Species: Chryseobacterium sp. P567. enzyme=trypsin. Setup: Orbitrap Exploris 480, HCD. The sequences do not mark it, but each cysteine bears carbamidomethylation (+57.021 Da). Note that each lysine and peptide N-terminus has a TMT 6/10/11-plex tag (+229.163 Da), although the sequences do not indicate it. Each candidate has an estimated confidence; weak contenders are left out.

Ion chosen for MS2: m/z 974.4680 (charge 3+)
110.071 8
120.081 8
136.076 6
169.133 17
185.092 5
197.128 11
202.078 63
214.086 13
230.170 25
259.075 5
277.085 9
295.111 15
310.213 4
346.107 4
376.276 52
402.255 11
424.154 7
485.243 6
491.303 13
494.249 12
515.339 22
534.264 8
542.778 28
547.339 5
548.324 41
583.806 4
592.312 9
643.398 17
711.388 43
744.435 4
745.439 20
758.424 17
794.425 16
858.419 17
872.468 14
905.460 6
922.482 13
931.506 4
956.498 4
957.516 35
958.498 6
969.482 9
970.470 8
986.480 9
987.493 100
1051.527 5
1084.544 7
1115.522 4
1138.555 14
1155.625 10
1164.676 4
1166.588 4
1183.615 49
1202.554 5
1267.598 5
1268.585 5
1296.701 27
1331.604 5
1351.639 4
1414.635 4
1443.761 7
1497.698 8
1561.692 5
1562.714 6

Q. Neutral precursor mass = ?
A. With 1.00728 as the proton mass, (m/z − 1.00728) × 3 = 2920.382 Da.

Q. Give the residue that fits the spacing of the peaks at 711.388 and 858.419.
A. Between the peaks lies a gap of 147.031, matching methionine (M) with oxidation, for which the residue mass is 147.035.

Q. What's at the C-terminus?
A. It is lysine (K).

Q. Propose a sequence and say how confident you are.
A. {"TAIQDNDPVIFM[Oxidation]ESEQM[Oxidation]YGDK": 0.99}

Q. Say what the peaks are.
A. b7 (987.493) | y1 (376.276) | b9 (1183.615) | y4 (711.388) | y3 (548.324) | b10 (1296.701) | cleaved tag (230.170) | b3 (515.339) | b4 (643.398) | b5 (758.424) | y5 (858.419) | int PV-CO (169.133) | y5-CH4SO (794.425) | int FM[Oxidation] (295.111) | y8-CH4SO (1138.555) | b6 (872.468) | y6-CH4SO (922.482) | y2 (491.303) | b2 (402.255) | int PV (197.128) | a9 (1155.625) | b7-H2O (969.482) | y6 (986.480) | int M[Oxidation]E (277.085) | b7-NH3 (970.470) | imm. F (120.081) | int FM[Oxidation]E (424.154) | b11 (1443.761) | b8 (1084.544) | imm. Y (136.076) | int M[Oxidation]E-H2O (259.075) | y7-CH4SO (1051.527) | y9 (1331.604) | y9-CH4SO (1267.598) | y8 (1202.554) | int PVI (310.213) | b9-NH3 (1166.588) | y10-CH4SO (1414.635) | y7 (1115.522)

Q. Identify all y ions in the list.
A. y1, y2, y3, y4, y5, y6, y7, y8 and y9.